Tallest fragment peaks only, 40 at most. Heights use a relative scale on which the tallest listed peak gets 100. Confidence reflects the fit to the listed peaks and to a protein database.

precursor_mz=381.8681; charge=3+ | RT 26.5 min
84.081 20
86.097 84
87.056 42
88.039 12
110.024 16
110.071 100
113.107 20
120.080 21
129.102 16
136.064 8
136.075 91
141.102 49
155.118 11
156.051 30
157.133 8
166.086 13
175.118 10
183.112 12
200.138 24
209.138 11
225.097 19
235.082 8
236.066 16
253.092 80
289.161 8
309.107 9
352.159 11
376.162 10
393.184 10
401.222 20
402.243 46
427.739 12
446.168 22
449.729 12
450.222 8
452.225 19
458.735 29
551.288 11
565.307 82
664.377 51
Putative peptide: NLDHVYNRL - 0.99
Chemical formula: C50H78N16O15
Precursor mass error: -0.7 ppm
Intensity explained: 66%
Bonds covered: 5 of 8
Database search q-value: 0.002
Protein: Leukocyte antigen CD37 (CD37, P11049)
Position in protein: 269-277
Species: Homo sapiens
Identified fragments: 110.07 Imm-H, 136.08 Imm-Y, 86.10 Imm-L/I, 565.31 y4, 253.09 DH internal, 664.38 y5, 402.24 y3, 87.06 a1, 458.74 y7^2, 200.14 a2, 401.22 y6^2, 225.10 DH-CO internal, 88.04 Imm-D, 449.73 y7-H2O^2, 352.16 DHV internal, 450.22 y7-NH3^2

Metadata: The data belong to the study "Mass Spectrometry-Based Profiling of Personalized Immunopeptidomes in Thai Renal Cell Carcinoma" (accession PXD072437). The sample was taken from Homo sapiens. The sample: material: kidney tumour tissue; clinical group: renal cell carcinoma; extract: HLA class I immunopeptides (W6/32 immunoprecipitation); fraction: 2. No protease was added before measurement. Spectrometer: Q Exactive HF.